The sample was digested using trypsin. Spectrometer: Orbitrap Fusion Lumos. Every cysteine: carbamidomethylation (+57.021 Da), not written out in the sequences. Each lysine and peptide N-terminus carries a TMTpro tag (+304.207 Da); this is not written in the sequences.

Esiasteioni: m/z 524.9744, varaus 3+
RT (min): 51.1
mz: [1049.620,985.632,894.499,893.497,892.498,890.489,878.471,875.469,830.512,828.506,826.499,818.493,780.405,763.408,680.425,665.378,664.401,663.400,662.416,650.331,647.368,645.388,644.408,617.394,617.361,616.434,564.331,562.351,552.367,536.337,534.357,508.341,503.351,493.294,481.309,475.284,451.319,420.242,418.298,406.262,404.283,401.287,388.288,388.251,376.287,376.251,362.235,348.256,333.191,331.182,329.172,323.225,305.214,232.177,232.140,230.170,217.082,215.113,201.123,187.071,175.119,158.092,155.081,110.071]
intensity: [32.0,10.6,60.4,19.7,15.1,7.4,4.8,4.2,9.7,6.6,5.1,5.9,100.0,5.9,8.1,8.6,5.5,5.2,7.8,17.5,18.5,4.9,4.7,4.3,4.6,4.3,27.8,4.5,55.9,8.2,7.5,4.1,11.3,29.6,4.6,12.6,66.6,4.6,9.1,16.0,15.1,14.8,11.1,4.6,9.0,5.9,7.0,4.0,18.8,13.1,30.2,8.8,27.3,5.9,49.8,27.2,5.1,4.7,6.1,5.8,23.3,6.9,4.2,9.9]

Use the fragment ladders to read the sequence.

Neutral precursor mass: 1571.901 Da, from m/z 524.9744 at charge 3+.

y ions: C-terminus first, starting mass water plus a proton (19.018):
y1 451.319: +432.301 = K(+304.21)
y2 552.367: +101.048 = T
y3 680.425: +128.058 = Q
From: last y ion; to: whole peptide (MH+); difference: 892.48 = an unread stretch

b ladder, read from the N-terminal end, beginning with a proton (1.007):
b1 406.262: +405.255 = T with the terminal +304.21
b2 493.294: +87.032 = S
b3 564.331: +71.037 = A
b4 665.378: +101.047 = T
b5 780.405: +115.027 = D
b6 893.497: +113.092 = L/I
From the last b ion to the whole peptide (MH+, less water): 661.40 = an unread stretch

The matched sequence, TSATDLQTK, has a theoretical mass of 1571.902 Da. The steps do not tell L from I, so the letters chosen there are not shown by the ladders.

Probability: 0.99
Peak labels: 780.405 = b_5; 451.319 = y_1; 552.367 = y_2; 493.294 = b_2; 564.331 = b_3; 305.214 = tag ion; 893.497 = b_6; 647.368 = b_4-H2O; 406.262 = b_1; 475.284 = b_2-H2O; 665.378 = b_4; 536.337 = a_3; 680.425 = y_3; 662.416 = y_3-H2O; 534.357 = y_2-H2O; 663.400 = y_3-NH3; 217.082 = internal TD; 388.251 = y_4-H2O^2+